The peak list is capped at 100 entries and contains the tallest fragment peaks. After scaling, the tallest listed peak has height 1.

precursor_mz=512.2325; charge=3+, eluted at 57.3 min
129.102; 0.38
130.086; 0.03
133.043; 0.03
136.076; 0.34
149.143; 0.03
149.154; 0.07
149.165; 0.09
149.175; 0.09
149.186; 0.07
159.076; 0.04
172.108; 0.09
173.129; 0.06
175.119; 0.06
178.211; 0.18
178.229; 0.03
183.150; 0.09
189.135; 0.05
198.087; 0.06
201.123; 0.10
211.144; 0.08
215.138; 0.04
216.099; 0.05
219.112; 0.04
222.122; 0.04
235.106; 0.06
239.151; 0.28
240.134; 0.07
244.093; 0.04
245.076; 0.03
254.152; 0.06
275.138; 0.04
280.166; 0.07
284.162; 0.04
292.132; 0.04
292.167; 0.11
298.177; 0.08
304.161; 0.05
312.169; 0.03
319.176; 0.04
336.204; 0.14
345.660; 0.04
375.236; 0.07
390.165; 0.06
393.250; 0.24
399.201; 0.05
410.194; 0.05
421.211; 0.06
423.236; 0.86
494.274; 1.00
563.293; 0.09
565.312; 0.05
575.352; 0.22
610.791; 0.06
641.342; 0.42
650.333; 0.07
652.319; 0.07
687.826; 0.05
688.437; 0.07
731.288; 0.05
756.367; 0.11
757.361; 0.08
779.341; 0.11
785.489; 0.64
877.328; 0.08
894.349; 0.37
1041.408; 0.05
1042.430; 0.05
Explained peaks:
136.076,imm Y
159.076,int. AS
172.108,y1-NH3
189.135,y1
216.099,int. EN-CO
219.112,int. FA
235.106,int. SF
244.093,int. EN
275.138,b2-NH3
292.167,b2
312.169,y5-H2O 2+
319.176,y2-NH3
336.204,y2
390.165,b6 2+
421.211,b3
423.236,y3
494.274,y4
641.342,y5
756.367,y6
877.328,b7-NH3
894.349,b7
First choice: YKEENDDFASFR(me), probability 0.85
Mods: methylation on R12; Formula: C68H95N17O24; Theoretical neutral mass: 1533.6736 Da; Precursor mass error: +1.4 ppm; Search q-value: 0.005; Order taken from the database: Y1-K2, E4-D6

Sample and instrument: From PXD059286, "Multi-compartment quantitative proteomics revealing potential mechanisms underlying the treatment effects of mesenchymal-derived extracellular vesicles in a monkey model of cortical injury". Source species: Macaca mulatta. Aged female rhesus monkeys received a cortical injury to the hand area of primary motor cortex and were given intravenous vehicle (PBS) or mesenchymal stromal cell-derived extracellular vesicles; brain tissue, CSF and plasma proteomes were profiled over time. These runs are depleted plasma collected 14 days after injury, before the second infusion, from six monkeys. Experimental condition: material: depleted plasma; health: cortical injury of primary motor cortex; time: 14 days after injury (before second infusion). Peptides were generated by digestion with trypsin. How were the spectra acquired? On Orbitrap Fusion Lumos, using HCD.